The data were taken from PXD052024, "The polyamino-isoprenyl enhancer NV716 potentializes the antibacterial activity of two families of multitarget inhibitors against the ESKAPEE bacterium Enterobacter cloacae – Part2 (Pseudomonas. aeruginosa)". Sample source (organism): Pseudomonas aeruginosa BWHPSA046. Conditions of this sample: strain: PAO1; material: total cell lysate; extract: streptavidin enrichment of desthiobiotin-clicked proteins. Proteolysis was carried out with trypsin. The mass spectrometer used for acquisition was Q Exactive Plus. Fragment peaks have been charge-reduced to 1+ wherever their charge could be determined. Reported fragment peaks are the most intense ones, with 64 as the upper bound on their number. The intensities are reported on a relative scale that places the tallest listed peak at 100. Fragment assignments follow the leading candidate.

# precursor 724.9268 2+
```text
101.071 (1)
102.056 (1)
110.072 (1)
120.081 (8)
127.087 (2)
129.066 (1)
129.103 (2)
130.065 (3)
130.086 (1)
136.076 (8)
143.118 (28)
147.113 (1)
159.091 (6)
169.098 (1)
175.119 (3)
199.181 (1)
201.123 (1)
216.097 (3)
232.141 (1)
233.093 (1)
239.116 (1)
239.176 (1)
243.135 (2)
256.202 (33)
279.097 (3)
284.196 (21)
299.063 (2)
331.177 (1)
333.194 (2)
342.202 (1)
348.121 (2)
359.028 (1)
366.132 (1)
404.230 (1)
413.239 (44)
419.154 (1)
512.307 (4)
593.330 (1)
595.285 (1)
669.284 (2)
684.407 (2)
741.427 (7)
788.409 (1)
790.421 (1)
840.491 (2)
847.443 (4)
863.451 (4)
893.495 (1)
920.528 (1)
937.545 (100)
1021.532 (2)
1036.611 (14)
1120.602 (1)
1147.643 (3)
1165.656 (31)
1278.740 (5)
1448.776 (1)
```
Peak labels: 102.056 (immonium E); 143.118 (a_1+); 175.119 (y_1+); 232.141 (y_2+); 243.135 (int. LE); 256.202 (a_2+); 284.196 (b_2+); 342.202 (int. LEV); 413.239 (b_3+); 512.307 (b_4+); 593.330 (int. PVGPEL); 684.407 (y_6+); 741.427 (y_7+); 840.491 (y_8+); 920.528 (y_9-NH3+); 937.545 (y_9+); 1036.611 (y_10+); 1147.643 (y_11-H2O+); 1165.656 (y_11+); 1278.740 (y_12+)
Likeliest peptide: [Carbamidomethyl]-ILEVPVGPELLGR (confidence 0.85)
Mods: carbamidomethylation on the N-terminus
Intensity explained: 80%
Backbone bonds with an ion: 9 of 12
Order not fixed by the main ion series: P8-L11